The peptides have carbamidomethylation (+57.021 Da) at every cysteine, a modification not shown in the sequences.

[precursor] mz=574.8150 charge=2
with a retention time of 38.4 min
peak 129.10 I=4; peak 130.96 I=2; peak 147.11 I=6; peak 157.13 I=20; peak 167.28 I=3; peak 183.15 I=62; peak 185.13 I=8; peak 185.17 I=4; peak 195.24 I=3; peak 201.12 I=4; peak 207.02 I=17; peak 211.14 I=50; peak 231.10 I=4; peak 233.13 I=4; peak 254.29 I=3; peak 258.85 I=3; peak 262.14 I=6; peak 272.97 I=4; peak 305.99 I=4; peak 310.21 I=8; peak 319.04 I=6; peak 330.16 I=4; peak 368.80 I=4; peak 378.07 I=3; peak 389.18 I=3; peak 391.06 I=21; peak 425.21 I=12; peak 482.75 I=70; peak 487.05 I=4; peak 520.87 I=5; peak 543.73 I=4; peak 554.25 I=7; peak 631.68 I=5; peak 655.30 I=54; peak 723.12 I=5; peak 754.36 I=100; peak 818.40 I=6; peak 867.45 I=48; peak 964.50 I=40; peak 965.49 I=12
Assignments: 147.11 y1 +K, 262.14 y2 +D, 425.21 y3 +Y, 554.25 y4 +E, 655.30 y5 +T, 754.36 y6 +V, 867.45 y7 +L, 964.50 y8 +P, 482.75 y8²⁺, 185.13 b2 +LA, 129.10 y1-H2O, 157.13 a2, 183.15 internal PL-CO, 201.12 internal VT, 211.14 internal PL, 231.10 internal TE, 310.21 internal PLV, 330.16 internal VTE
Ranked matches:
1. LAPLVTEYDK - confident
Modified residues: none
Calculated mass: 1147.6125 Da
Error: +2.6 ppm
Protein: Sodium channel and clathrin linker 1 (SCLT1, Q96NL6)
Taxon: Homo sapiens
Neutral mass: 1147.615 Da

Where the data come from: Organism of origin: Homo sapiens. Fragmentation | HCD.